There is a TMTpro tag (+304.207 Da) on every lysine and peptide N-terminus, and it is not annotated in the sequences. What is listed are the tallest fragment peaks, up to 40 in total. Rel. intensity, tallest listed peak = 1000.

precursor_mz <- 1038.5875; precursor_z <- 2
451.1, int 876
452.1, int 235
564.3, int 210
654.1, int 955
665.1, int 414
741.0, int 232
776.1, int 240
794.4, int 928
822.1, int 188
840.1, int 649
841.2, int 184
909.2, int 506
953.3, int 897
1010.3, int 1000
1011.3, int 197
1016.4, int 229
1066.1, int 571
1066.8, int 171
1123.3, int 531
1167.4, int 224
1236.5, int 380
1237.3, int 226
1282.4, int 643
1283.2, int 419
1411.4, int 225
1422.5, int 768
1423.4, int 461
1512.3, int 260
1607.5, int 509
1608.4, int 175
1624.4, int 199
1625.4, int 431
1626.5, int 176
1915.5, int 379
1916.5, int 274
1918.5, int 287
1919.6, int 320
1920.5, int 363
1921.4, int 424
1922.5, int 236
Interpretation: FSDSVLLTDETIK (prob. 99%)
Modified residues: only the fixed ones | Error: -2.1 ppm | Cleavages seen: 10 of 12 | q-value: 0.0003 | Observed mass: 2075.160 Da
Peak identities:
- y1+, 451.1
- b3+, 654.1
- y3+, 665.1
- b4+, 741.0
- y4-H2O+, 776.1
- y4+, 794.4
- b5-H2O+, 822.1
- b5+, 840.1
- b5+ isotope, 841.2
- y5+, 909.2
- b6+, 953.3
- y6+, 1010.3
- y6+ isotope, 1011.3
- y7+, 1123.3
- b8+, 1167.4
- y8+, 1236.5
- b9+, 1282.4
- b9+ isotope, 1283.2
- b10+, 1411.4
- y10+, 1422.5
- y10+ isotope, 1423.4
- b11+, 1512.3
- b12+, 1625.4
- b12+ isotope, 1626.5

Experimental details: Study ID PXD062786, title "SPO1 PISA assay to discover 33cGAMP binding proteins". Origin (species): Bacillus phage SPO1. Infected lysate plus ligand (200 µM) heated 48–58 °C; soluble fraction reduced, alkylated, precipitated, trypsin/LysC digested, TMTpro 16-plex labelled, pooled, high-pH fractionated (6); Orbitrap Eclipse with FAIMS, 180-min nanoLC, SPS-MS3 quantification. Experimental condition: material: phage-infected cell lysate; extract: soluble protein after heat treatment (PISA); multiplexed conditions: buffer control, 3′3′-cGAMP 200 µM, 3′3′-cGG 200 µM; heat gradient 48–58 °C. The enzyme used for digestion was trypsin. Spectra were acquired by CID fragmentation; the instrument was Orbitrap Eclipse. Fragment tolerance: 0.5 m/z.